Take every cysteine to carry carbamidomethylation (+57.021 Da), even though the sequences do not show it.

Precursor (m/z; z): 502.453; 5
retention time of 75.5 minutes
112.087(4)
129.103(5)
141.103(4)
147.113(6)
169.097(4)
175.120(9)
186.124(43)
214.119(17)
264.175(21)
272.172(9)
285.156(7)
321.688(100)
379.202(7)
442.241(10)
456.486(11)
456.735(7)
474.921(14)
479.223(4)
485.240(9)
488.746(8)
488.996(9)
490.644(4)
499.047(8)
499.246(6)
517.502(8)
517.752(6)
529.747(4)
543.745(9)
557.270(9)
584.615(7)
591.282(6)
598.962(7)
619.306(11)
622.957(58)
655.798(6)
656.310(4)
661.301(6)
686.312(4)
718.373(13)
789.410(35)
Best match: RLGDDEDREPSLRPDDDRVPR (0.99)
Formula: C101H166N36O39
Monoisotopic mass: 2507.2113 Da
Explained intensity: 64%
Backbone bonds with an ion: 12 of 20
Source protein: Eukaryotic translation initiation factor 3 subunit A (EIF3A, Q14152)
What each peak is: {"Imm-R-NH3": 112.087, "y1+": 175.120, "y3++": 186.124, "y4++": 264.175, "y2+": 272.172, "y5++": 321.688, "y6++": 379.202, "b4+": 442.241, "y12+++": 474.921, "b8++": 479.223, "y8++": 485.240, "precursor-NH3^5": 499.047, "precursor-NH3^5 M+1": 499.246, "b9++": 543.745, "b5+": 557.270, "b15+++": 584.615, "b16+++": 622.957, "b17+++": 661.301, "b6+": 686.312}

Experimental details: organism=Homo sapiens. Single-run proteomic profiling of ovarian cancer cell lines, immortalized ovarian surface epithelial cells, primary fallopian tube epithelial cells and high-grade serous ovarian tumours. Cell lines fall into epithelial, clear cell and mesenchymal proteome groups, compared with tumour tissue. Conditions of this sample: material: cell line; strain: IGROV1CP. The proteins were cleaved with trypsin. The method of fragmentation was HCD.